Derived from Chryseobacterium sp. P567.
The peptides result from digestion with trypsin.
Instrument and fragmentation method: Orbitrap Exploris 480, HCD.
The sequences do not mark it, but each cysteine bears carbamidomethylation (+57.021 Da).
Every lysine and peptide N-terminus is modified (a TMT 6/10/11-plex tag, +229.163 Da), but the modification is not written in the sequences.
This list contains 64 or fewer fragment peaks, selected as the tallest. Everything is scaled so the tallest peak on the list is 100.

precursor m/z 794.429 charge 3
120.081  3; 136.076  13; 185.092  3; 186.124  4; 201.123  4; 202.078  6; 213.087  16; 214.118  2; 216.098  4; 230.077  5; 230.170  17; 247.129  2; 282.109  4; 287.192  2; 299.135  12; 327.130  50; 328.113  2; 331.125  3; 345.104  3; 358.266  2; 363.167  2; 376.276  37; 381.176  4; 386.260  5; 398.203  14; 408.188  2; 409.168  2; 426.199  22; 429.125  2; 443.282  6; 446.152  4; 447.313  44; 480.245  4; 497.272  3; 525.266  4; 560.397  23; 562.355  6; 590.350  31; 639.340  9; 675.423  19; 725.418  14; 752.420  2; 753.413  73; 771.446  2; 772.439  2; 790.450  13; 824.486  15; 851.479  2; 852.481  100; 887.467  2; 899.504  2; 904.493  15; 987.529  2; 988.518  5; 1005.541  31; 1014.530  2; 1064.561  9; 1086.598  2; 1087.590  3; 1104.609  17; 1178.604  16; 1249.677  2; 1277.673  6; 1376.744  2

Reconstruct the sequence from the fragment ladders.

The precursor at m/z 794.429 with charge 3+ has a neutral mass of 2380.265 Da.

y series, read from the C-terminus, starting from water plus a proton (19.018):
y1 376.276: +357.258 = K(+229.16)
y2 447.313: +71.037 = A
y3 560.397: +113.084 = L/I
y4 675.423: +115.026 = D
y5 790.450: +115.027 = D
y6 904.493: +114.043 = N
y7 1005.541: +101.048 = T
y8 1104.609: +99.068 = V
Beyond the last y ion, up to the whole peptide (MH+): 1276.66 = a gap (residues unknown)

Reading from the N-terminal end, the b series starts at a proton (1.007):
b1 287.192: +286.185 = G with the terminal +229.16
b2 386.260: +99.068 = V
b3 443.282: +57.022 = G
b4 590.350: +147.068 = F
b5 753.413: +163.063 = Y
b6 852.481: +99.068 = V
b8 1064.561: +212.080 = a gap that may be D + P (this step gives no order)
b9 1178.604: +114.043 = N
b10 1277.673: +99.069 = V
b11 1376.744: +99.071 = V

The steps fix GVGFYV[212.080]NVVTNDDLAK, where a mass stands for residues that they leave open. L is written for L/I.

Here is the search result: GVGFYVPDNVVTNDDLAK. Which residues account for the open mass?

Gap 212.080 -> PD (212.080)
The whole peptide comes to 2380.268 Da, against 2380.265 measured.

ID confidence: 0.99
Annotated peaks: b(6) at 852.48, b(5) at 753.41, int. PDN at 327.13, y(2) at 447.31, y(1) at 376.28, b(4) at 590.35, y(7) at 1005.54, y(3) at 560.40, int. VPDN at 426.20, y(4) at 675.42, cleaved tag at 230.17, y(8) at 1104.61, b(9) at 1178.60, int. PD at 213.09, a(6) at 824.49, y(6) at 904.49, a(5) at 725.42, immonium Y at 136.08, y(5) at 790.45, b(8) at 1064.56, a(4) at 562.36, b(3) at 443.28, b(10) at 1277.67, y(7)-17 at 988.52, b(2) at 386.26, int. DN at 230.08, int. TN at 216.10, int. TNDD at 446.15, int. VT at 201.12, int. PDNVV at 525.27, int. NV-28 at 186.12, y(8)-17 at 1087.59, int. NDD at 345.10, immonium F at 120.08, int. PD-28 at 185.09, int. TND at 331.13, y(6)-17 at 887.47, y(8)-18 at 1086.60, y(7)-18 at 987.53, b(1) at 287.19, b(11) at 1376.74, int. NV at 214.12, a(2) at 358.27, a(10) at 1249.68, y(5)-18 at 772.44